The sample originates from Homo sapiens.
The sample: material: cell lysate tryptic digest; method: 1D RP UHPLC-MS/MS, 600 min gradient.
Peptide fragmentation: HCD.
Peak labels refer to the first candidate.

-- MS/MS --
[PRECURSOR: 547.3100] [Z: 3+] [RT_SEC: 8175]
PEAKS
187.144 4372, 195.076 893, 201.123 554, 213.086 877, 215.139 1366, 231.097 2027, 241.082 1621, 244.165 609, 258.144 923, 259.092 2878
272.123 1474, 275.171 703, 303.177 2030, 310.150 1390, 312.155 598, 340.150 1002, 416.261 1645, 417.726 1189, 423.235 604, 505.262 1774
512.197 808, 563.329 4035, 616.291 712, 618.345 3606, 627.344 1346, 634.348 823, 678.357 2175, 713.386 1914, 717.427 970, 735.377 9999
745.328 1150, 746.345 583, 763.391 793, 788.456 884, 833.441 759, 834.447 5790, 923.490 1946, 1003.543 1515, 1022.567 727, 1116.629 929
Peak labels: y2 = 275.171, y4 = 505.262, y5 = 618.345, y7 = 788.456, y9 = 1003.543, y10 = 1116.629, y11^2+ = 627.344, y13^2+ = 713.386, b2 = 215.139, b9 = 923.490, b10 = 1022.567, y2-NH3 = 258.144, b8-H2O = 834.447, b8-H2O^2+ = 417.726, a2 = 187.144, internal LS = 201.123, internal TE-H2O = 213.086, internal TE = 231.097, internal TAH = 310.150, internal LTAH = 423.235
Interpretation: TLTAHLSQAVLTEQK
Match confidence: high
PTMs: none
Formula: C71H122N20O24
Calculated mass: 1638.8941 Da
Precursor error: +8.6 ppm
Intensity explained: 49%
Taxon: Homo sapiens